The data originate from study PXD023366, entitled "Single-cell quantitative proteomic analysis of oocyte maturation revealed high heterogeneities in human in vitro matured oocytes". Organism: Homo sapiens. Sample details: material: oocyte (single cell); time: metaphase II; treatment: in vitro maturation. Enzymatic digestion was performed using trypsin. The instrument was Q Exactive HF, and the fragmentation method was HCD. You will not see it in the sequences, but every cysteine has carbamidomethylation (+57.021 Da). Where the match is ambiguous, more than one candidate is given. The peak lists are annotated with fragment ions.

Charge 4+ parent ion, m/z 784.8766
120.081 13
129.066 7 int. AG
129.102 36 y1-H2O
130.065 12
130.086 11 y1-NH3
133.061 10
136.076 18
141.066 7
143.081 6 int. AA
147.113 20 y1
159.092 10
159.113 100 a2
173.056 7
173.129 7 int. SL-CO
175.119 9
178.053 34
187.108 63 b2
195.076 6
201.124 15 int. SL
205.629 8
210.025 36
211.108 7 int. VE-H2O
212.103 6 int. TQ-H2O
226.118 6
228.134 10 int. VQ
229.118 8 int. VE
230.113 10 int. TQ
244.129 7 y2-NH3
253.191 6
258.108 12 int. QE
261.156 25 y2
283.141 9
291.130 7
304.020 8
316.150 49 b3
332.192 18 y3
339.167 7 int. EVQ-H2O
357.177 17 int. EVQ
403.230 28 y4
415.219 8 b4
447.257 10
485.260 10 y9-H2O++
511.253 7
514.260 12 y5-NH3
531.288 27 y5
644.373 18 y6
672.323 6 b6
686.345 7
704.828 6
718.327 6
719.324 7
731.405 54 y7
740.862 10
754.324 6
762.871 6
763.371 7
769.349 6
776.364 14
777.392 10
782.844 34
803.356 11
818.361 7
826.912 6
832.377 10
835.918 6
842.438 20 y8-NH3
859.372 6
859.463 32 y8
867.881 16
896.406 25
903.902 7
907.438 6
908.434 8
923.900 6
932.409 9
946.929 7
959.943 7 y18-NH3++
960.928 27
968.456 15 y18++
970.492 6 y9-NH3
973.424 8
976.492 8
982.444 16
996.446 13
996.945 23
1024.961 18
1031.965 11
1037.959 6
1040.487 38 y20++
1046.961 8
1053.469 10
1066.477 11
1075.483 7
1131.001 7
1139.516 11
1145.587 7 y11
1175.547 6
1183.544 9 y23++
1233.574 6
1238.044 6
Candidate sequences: {"SVEVQEVGTQGSPVEVQEAGTQQSLQAANK plus a potassium ion in place of a proton (+37.956 Da), site not determined": "strong"}
Species: Homo sapiens